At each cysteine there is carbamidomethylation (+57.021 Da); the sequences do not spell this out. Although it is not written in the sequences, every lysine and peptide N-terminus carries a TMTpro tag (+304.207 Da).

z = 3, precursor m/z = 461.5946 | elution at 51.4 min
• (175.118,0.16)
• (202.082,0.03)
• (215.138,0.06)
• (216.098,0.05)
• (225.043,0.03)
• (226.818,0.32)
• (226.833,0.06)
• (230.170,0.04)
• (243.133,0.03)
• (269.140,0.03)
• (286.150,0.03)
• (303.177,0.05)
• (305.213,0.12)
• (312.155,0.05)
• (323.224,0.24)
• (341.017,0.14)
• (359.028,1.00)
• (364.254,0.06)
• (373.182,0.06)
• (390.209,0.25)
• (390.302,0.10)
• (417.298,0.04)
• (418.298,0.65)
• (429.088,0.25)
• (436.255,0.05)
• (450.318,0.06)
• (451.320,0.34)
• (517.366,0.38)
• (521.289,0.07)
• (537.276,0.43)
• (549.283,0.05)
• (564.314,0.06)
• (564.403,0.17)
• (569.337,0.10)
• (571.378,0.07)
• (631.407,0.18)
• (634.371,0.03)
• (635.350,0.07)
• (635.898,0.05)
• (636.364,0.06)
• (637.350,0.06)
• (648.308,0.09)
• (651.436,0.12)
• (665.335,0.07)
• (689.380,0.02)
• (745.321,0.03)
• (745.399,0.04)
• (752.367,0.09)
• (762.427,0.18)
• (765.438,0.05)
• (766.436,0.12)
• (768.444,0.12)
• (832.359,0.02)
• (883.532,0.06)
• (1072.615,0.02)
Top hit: LVNSQFSQR (confidence 0.99)
Chemical formula: C54[13C]7H100N16[15N]2O18 | Error: -1.4 ppm | Explained intensity: 38% | Precursor neutral mass: 1381.762 Da | Order not shown by the fragments: none
Peak annotations: 175.118 -> y1, 269.140 -> y4^2, 286.150 -> y2-NH3, 303.177 -> y2, 305.213 -> whole tag, 373.182 -> y3-NH3, 390.209 -> y3, 390.302 -> a1, 418.298 -> b1, 517.366 -> b2, 537.276 -> y4, 631.407 -> b3, 648.308 -> y5-NH3, 665.335 -> y5, 752.367 -> y6

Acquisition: enzyme=trypsin. These spectra were measured on Orbitrap Fusion Lumos.